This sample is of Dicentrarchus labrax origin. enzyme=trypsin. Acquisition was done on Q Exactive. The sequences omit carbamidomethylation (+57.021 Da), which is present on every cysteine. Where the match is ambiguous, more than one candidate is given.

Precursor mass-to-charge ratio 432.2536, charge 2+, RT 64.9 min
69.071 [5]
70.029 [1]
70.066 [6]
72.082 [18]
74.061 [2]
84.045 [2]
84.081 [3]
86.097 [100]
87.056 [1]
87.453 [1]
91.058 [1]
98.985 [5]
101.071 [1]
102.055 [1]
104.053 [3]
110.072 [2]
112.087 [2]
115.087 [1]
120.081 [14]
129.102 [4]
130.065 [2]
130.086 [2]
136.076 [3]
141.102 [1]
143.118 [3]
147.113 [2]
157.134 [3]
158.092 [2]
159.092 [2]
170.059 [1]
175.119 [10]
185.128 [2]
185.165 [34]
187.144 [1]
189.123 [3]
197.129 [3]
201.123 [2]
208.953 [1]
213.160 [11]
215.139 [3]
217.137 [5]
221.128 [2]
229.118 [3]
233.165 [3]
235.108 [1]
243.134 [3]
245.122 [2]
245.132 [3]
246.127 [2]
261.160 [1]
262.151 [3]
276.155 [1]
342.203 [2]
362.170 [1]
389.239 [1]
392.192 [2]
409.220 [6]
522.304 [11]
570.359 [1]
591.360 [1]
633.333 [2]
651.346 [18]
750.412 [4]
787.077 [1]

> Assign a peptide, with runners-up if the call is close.
IVEIFSR
P(correct): 99%

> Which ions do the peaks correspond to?
- imm(V), 72.082
- imm(E-H2O), 84.045
- imm(L/I), 86.097
- imm(E), 102.055
- imm(R-NH3), 112.087
- imm(F), 120.081
- y(1)-NH3, 158.092
- y(1), 175.119
- a(2), 185.165
- int(VE-CO), 201.123
- b(2), 213.160
- int(EI-CO), 215.139
- int(VE), 229.118
- int(IF-CO), 233.165
- int(FS), 235.108
- int(EI), 243.134
- y(2)-NH3, 245.122
- int(IF), 261.160
- y(2), 262.151
- b(3), 342.203
- y(3)-NH3, 392.192
- y(3), 409.220
- y(4), 522.304
- y(5)-H2O, 633.333
- y(5), 651.346
- y(6), 750.412